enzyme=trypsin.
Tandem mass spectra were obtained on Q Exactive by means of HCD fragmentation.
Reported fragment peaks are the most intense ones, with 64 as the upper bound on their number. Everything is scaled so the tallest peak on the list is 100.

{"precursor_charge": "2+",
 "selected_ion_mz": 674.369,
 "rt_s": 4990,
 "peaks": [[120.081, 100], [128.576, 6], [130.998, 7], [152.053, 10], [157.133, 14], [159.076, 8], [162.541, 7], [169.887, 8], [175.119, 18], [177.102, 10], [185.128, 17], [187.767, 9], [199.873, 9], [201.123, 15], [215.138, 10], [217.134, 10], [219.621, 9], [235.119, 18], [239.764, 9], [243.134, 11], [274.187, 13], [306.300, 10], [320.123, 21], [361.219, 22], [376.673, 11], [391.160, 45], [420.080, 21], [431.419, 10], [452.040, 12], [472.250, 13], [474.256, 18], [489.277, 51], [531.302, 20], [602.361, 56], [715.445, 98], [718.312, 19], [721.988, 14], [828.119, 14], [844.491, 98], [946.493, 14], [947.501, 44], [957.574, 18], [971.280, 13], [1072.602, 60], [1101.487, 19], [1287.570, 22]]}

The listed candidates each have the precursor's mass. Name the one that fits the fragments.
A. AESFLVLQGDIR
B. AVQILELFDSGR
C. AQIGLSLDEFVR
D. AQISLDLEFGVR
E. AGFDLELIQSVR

AGFDLELIQSVR, option E. Ion matches (b and y): 1 for A, 1 for B, 2 for C, 2 for D and 10 for E.

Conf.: 99%
Peak identities:
y1	175.12
y2	274.19
y3	361.22
y4	489.28
y5	602.36
y6	715.45
y7	844.49
y8	957.57
y9	1072.60
b4	391.16
y4-NH3	472.25
int LE-CO	215.14
int LE	243.13
int GFD	320.12
imm F	120.08